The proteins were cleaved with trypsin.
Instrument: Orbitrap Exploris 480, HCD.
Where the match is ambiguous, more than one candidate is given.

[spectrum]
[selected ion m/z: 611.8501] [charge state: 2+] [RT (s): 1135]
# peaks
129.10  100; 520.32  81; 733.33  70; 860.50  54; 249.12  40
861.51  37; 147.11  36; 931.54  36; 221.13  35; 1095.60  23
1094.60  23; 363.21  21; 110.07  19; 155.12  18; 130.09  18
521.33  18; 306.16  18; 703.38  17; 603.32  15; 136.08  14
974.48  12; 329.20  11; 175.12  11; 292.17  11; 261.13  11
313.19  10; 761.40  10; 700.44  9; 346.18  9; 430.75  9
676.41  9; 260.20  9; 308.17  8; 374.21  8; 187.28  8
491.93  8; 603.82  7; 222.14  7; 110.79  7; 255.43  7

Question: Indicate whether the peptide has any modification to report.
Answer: Modifications to report: none.

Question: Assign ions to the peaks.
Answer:
y_1 +K 147.11
y_2 +L 260.20
y_4 +PY 520.32
y_6 +GV 676.41
y_8 +PS 860.50
y_8++ 430.75
y_9 +A 931.54
y_10 +Y 1094.60
b_2 +KY 292.17
b_3 +A 363.21
b_7 703.38
y_1-H2O 129.10
y_1-NH3 130.09
b_3-NH3 346.18
precursor-NH3++ 603.32
internal PY 261.13
internal PYL 374.21
Y immonium 136.08
y_10 iso1 1095.60

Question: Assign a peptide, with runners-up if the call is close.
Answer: KYAPSGVPYLK
Match probability: 0.99
Also possible: none

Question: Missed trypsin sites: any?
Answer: 1, C-terminal to K1.

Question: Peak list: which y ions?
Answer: y1, y2, y4, y6, y8, y9 and y10.

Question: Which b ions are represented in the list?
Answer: b2, b3 and b7.